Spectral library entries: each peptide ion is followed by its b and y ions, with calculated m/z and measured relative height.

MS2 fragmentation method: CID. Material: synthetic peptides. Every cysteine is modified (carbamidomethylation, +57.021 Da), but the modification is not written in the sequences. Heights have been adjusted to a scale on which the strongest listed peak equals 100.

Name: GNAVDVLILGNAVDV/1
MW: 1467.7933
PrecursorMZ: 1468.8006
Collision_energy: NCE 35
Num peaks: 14
669.357 4 b7
687.367 13 y7
782.441 24 b8
800.451 10 y8
895.525 42 b9
913.535 10 y9
952.546 15 b10
1012.604 4 y10
1066.589 11 b11
1127.631 2 y11
1137.626 100 b12
1226.699 1 y12
1236.695 92 b13
1351.722 48 b14

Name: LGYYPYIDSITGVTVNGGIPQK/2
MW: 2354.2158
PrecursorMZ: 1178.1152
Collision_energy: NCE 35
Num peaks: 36
372.224 38 y3
485.308 3 y4
497.239 3 b4
542.330 3 y5
594.292 3 b5
599.351 9 y6
713.394 27 y7
757.356 9 b6
799.941 6 y16++
812.462 17 y8
870.440 20 b7
913.510 100 y9
929.999 77 y18++
985.467 15 b8
1011.531 44 y19++
1012.579 17 y10
1069.600 64 y11
1072.499 8 b9
1093.062 2 y20++
1170.648 26 y12
1185.583 3 b10
1283.732 13 y13
1286.630 13 b11
1343.652 5 b12
1370.764 36 y14
1442.720 36 b13
1485.791 56 y15
1543.768 4 b14
1598.875 19 y16
1642.836 7 b15
1756.879 4 b16
1761.938 6 y17
1813.901 2 b17
1858.991 45 y18
1870.922 3 b18
1984.006 49 b19

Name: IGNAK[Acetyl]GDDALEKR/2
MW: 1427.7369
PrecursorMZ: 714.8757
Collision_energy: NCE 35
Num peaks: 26
285.156 6 b3
303.214 17 y2
356.193 11 b4
432.257 9 y3
526.298 17 b5
537.283 9 y9++
545.341 6 y4
563.772 1 b11++
572.801 17 y10++
583.320 2 b6
616.378 44 y5
627.820 1 b12++
629.823 29 y11++
658.334 33 y12++
698.347 21 b7
731.405 37 y6
813.374 18 b8
846.432 11 y7
884.411 3 b9
903.453 100 y8
997.495 3 b10
1073.559 37 y9
1126.537 10 b11
1144.596 10 y10
1254.632 4 b12
1258.639 1 y11

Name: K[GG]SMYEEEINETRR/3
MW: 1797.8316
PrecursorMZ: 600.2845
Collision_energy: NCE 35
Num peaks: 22
175.119 1 y1
216.638 3 y3++
312.644 3 b4++
330.177 5 b2
338.180 1 y5++
394.722 12 y6++
432.268 1 y3
459.244 12 y7++
461.218 5 b3
523.765 15 y8++
561.310 1 y4
562.750 100 b8++
588.286 34 y9++
624.281 1 b4
669.818 48 y10++
675.353 1 y5
735.338 91 y11++
753.324 2 b5
778.854 60 y12++
812.867 3 b12++
882.366 2 b6
1011.409 3 b7

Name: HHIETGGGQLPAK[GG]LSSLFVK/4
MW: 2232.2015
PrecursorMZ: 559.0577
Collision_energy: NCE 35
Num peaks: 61
244.786 2 b7+++
246.181 2 y2
259.130 6 b4++
275.125 6 b2
297.186 1 y5++
306.479 1 b9+++
309.653 5 b5++
338.164 4 b6++
340.703 3 y6++
344.174 1 b10+++
366.675 5 b7++
369.557 1 y9+++
376.525 1 b11+++
388.209 4 b3
393.250 6 y3
395.186 6 b8++
397.245 4 y7++
400.204 2 b12+++
401.908 4 y10+++
439.603 2 y11+++
459.215 26 b9++
480.916 6 b13+++
482.289 3 y12+++
501.296 9 y13+++
506.334 20 y4
515.757 40 b10++
517.252 14 b4
518.313 15 y8++
520.303 7 y14+++
539.310 100 y15+++
547.622 16 b15+++
564.283 2 b11++
572.993 12 y16+++
576.632 3 b16+++
593.366 22 y5
599.802 9 b12++
602.358 60 y10++
614.327 3 b17+++
618.299 4 b5
653.702 4 y18+++
658.900 17 y11++
663.350 6 b18+++
675.321 38 b6
680.398 29 y6
696.373 8 b19+++
699.388 4 y19+++
720.871 16 b13++
722.930 6 y12++
732.342 16 b7
751.440 7 y13++
777.413 3 b14++
779.951 18 y14++
793.482 15 y7
808.462 18 y15++
820.929 2 b15++
858.986 15 y16++
917.422 5 b9
920.987 2 b17++
994.521 1 b18++
1030.506 3 b10
1203.710 1 y10

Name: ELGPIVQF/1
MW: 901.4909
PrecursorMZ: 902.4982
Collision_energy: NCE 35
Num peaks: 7
294.145 7 y2
393.213 15 y3
510.292 15 b5
603.350 44 y5
609.361 100 b6
660.372 73 y6
737.419 84 b7

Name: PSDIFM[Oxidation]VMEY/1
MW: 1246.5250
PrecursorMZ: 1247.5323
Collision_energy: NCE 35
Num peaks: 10
413.203 4 b4
442.164 2 y3
541.233 2 y4
560.271 11 b5
688.268 4 y5
707.307 28 b6
806.375 64 b7
835.336 10 y6
937.416 42 b8
1066.458 100 b9

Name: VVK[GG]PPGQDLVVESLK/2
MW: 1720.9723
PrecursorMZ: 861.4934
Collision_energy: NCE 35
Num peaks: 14
441.282 39 b3
575.340 2 y5
641.356 19 y12++
731.899 1 b13++
762.425 42 y13++
787.492 2 y7
788.441 1 b14++
811.959 1 y14++
820.468 2 b7
902.519 1 y8
1087.599 2 y10
1147.647 1 b10
1184.652 4 y11
1281.705 100 y12